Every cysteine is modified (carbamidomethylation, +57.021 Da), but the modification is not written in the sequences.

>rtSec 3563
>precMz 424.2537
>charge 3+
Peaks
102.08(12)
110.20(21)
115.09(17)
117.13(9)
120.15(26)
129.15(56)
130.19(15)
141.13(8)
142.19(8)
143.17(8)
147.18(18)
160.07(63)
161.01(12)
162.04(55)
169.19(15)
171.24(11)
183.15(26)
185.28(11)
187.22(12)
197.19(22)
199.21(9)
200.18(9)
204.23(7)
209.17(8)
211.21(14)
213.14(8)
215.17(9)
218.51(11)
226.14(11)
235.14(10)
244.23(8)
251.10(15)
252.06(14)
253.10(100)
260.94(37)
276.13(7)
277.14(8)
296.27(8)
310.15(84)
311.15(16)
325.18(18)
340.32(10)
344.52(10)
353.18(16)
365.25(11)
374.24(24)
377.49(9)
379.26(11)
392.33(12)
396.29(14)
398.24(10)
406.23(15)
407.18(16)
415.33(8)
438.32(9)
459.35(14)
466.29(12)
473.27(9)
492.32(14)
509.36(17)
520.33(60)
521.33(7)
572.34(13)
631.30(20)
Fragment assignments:
147.18 y1 +K
310.15 y2 +M[Dioxidation]
520.33 y4 +PI
260.94 y4++
325.18 y5++ +E
438.32 y7++ +LL
396.29 b4
509.36 b5 +L
129.15 y1-H2O
183.15 b2-NH3
379.26 b4-NH3
521.33 y4 iso1
Interpretation: AKPVLLEPIM[Dioxidation]K, probability 90%
Modifications: dioxidation on M10; Elemental formula: C58H103N13O16S; Matched intensity: 30%; Bonds covered: 6 of 10; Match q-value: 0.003; Residues whose order the peaks leave open: A1-V4, P8-I9

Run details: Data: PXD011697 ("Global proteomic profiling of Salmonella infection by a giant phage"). Sample species: Salmonella phage SPN3US. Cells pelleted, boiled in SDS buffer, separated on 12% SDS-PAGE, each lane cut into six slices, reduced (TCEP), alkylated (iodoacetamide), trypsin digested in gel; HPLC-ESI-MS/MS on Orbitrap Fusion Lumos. Recorded for this sample: material: cells; medium: M9CA medium with glucose. The protease here was trypsin. Run on Orbitrap Fusion Lumos. MS2 resolution: low (0.5 m/z tolerance).